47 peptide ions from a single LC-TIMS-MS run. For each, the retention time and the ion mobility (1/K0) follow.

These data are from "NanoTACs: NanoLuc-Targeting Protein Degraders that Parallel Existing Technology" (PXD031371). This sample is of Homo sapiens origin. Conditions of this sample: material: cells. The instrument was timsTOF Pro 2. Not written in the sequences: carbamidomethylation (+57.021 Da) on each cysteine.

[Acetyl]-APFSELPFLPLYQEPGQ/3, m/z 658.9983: 55.1 min, 1/K0 0.881
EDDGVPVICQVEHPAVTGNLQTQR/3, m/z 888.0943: 81.7 min, 1/K0 0.943
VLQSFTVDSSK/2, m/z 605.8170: 54.2 min, 1/K0 0.923
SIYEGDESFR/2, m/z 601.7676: 55.0 min, 1/K0 0.880
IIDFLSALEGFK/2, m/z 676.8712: 112.3 min, 1/K0 0.953
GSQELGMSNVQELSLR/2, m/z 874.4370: 81.4 min, 1/K0 1.083
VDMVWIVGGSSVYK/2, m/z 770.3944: 95.3 min, 1/K0 1.011
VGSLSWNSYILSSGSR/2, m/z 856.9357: 90.8 min, 1/K0 1.063
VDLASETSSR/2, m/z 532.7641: 40.0 min, 1/K0 0.834
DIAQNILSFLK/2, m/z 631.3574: 111.8 min, 1/K0 0.922
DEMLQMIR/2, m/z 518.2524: 73.6 min, 1/K0 0.828
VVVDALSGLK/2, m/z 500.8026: 69.9 min, 1/K0 0.808
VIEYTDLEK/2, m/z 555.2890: 58.1 min, 1/K0 0.881
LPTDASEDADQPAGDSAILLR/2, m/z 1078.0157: 81.5 min, 1/K0 1.157
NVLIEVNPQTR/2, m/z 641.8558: 61.8 min, 1/K0 0.922
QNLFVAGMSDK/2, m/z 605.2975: 64.4 min, 1/K0 0.898
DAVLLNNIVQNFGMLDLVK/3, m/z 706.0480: 117.8 min, 1/K0 0.923
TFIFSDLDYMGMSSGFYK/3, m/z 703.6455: 110.0 min, 1/K0 0.928
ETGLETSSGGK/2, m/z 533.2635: 48.4 min, 1/K0 0.823
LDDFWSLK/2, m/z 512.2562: 87.7 min, 1/K0 0.835
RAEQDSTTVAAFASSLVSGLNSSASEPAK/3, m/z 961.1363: 100.1 min, 1/K0 1.151
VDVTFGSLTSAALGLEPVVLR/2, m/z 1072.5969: 113.0 min, 1/K0 1.243
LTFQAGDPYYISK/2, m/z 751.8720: 79.0 min, 1/K0 1.017
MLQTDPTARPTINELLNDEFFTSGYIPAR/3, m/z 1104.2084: 107.4 min, 1/K0 1.059
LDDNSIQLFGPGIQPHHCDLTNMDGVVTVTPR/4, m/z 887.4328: 95.8 min, 1/K0 0.953
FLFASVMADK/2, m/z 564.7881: 88.8 min, 1/K0 0.871
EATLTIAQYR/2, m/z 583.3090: 60.3 min, 1/K0 0.875
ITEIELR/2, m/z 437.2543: 53.0 min, 1/K0 0.791
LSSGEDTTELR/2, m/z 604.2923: 40.9 min, 1/K0 0.868
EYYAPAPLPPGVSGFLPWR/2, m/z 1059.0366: 108.9 min, 1/K0 1.159
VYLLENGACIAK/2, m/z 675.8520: 56.5 min, 1/K0 0.954
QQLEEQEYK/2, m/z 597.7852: 37.1 min, 1/K0 0.906
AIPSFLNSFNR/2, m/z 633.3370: 90.0 min, 1/K0 0.914
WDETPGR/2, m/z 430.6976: 37.2 min, 1/K0 0.744
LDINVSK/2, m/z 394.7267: 44.0 min, 1/K0 0.728
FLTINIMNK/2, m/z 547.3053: 84.4 min, 1/K0 0.858
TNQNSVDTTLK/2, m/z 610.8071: 36.8 min, 1/K0 0.884
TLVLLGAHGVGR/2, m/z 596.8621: 61.3 min, 1/K0 0.942
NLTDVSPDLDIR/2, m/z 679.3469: 79.6 min, 1/K0 0.928
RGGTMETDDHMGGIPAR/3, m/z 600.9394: 42.7 min, 1/K0 0.816
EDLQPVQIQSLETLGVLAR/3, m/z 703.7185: 105.2 min, 1/K0 0.926
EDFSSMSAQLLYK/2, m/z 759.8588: 90.5 min, 1/K0 1.004
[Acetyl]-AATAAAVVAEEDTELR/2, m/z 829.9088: 98.3 min, 1/K0 1.114
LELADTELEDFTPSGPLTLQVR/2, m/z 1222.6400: 106.9 min, 1/K0 1.324
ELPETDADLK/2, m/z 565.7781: 51.1 min, 1/K0 0.846
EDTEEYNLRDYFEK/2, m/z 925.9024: 77.4 min, 1/K0 1.115
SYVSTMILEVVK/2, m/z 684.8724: 100.8 min, 1/K0 0.997